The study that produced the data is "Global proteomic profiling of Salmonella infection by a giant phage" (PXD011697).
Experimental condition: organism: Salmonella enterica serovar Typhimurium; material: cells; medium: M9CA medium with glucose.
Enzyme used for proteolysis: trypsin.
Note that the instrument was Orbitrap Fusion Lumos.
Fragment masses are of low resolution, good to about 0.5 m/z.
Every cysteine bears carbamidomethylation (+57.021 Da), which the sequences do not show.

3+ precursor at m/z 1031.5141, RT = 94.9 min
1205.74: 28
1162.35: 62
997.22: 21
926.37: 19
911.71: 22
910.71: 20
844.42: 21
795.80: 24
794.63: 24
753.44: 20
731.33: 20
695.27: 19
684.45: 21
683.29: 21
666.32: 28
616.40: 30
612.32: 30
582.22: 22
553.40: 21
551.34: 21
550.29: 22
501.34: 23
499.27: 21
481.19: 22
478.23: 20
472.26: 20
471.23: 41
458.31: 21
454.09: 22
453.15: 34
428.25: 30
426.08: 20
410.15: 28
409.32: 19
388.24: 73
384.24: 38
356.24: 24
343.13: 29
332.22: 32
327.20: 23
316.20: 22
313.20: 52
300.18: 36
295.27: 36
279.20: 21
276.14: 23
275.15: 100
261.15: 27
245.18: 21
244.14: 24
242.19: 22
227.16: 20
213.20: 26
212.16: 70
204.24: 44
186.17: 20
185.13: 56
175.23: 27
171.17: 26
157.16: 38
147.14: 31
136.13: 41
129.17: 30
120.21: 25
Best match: LADPNTASPYASYLQYGHIAN[Deamidated]IDDIIAGK (weak) / LADPNTASPYASYLQ[Deamidated]YGHIANIDDIIAGK (very weak) / LADPNTASPYASYLQYGHIANIDDIIAGK selected as M+1 (very weak)
Fragment matches, taking the likeliest candidate:
129.17  y1-H2O
136.13  Y immonium
147.14  y1
157.16  a2
185.13  b2
204.24  y2
275.15  y3
300.18  b3
388.24  y4
501.34  y5
612.32  b6
616.40  y6
666.32  b7-NH3
683.29  b7
731.33  y7
753.44  b8-NH3
844.42  y8
1162.35  y21^2
1205.74  y22^2